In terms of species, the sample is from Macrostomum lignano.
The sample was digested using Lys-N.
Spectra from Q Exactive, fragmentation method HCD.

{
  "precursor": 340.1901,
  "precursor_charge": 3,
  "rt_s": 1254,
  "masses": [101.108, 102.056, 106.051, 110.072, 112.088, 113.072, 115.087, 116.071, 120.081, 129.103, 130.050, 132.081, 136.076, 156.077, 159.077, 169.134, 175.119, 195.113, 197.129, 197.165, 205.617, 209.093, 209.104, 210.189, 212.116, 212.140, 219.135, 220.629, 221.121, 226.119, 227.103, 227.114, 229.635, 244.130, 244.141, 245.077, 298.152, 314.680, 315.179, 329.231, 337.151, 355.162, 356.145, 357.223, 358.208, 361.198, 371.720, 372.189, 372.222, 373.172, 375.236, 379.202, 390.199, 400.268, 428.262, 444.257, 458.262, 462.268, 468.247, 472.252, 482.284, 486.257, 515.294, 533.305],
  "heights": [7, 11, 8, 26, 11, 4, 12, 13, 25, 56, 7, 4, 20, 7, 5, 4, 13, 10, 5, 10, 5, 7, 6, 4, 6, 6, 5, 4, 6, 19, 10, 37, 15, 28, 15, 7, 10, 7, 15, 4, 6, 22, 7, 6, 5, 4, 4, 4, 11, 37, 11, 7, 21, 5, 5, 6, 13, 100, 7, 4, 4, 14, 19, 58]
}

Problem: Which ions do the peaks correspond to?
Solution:
| m/z | ion |
|---|---|
| 101.108 | a1 |
| 102.056 | imm E |
| 106.051 | y1 |
| 112.088 | imm R-NH3 |
| 159.077 | internal-AS |
| 219.135 | y2 |
| 226.119 | b2-H2O |
| 227.103 | b2-NH3 |
| 244.130 | b2 |
| 244.141 | internal-SR |
| 245.077 | internal-DE |
| 315.179 | internal-ASR |
| 355.162 | b3-H2O |
| 356.145 | b3-NH3 |
| 357.223 | y3-H2O |
| 358.208 | y3-NH3 |
| 373.172 | b3 |
| 375.236 | y3 |
| 428.262 | internal-IASR |
| 444.257 | y4-H2O |
| 458.262 | a4 |
| 462.268 | y4 |
| 468.247 | b4-H2O |
| 486.257 | b4 |
| 515.294 | y5-H2O |
| 533.305 | y5 |

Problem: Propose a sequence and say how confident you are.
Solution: KDEIASRIS [firm, 99%]

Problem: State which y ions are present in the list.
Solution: y1, y2, y3, y4 and y5.

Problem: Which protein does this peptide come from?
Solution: SH3 domain-containing protein (BOX15_Mlig018154g1, A0A267GU25), residues 854 to 862; the same sequence is also encoded elsewhere (other genes: 1).

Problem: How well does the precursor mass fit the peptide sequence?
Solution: Computed m/z 340.1891, giving +2.9 ppm error.

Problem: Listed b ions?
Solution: b2, b3 and b4.